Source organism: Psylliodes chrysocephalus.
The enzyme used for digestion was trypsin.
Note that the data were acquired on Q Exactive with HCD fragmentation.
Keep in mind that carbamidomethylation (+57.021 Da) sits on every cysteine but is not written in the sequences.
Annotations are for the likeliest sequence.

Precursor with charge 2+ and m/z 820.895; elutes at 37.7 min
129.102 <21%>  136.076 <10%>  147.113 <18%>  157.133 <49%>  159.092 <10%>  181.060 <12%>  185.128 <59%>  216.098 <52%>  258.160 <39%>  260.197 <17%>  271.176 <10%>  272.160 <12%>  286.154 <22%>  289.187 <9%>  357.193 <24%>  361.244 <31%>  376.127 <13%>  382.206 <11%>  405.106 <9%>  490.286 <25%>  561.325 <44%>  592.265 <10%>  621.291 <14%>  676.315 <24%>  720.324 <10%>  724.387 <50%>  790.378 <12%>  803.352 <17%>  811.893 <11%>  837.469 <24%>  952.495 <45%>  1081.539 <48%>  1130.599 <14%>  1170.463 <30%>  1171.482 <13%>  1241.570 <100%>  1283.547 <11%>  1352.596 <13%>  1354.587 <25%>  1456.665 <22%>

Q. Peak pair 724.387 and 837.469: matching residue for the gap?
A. Measured gap 113.082 versus residue mass 113.084: a match to leucine or isoleucine (L/I).

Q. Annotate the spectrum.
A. 147.113 is y1+, 260.197 is y2+, 361.244 is y3+, 490.286 is y4+, 561.325 is y5+, 724.387 is y6+, 837.469 is y7+, 952.495 is y8+, 1081.539 is y9+, 1241.570 is y10+, 621.291 is y10++, 1456.665 is y12+, 185.128 is b2+, 272.160 is b3+, 129.102 is y1-H2O+, 1352.596 is y11-NH3+, 676.315 is y11-H2O++, 720.324 is y12-NH3++, 382.206 is b4-H2O+, 157.133 is a2+, 811.893 is precursor-H2O++, 216.098 is SQ internal, 376.127 is SQC internal, 405.106 is CED internal, 136.076 is immonium Y

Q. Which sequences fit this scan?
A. LASQCEDLYAETLK
Estimated probability: 99%

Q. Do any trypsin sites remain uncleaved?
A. There are none.

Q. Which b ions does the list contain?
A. b2 and b3.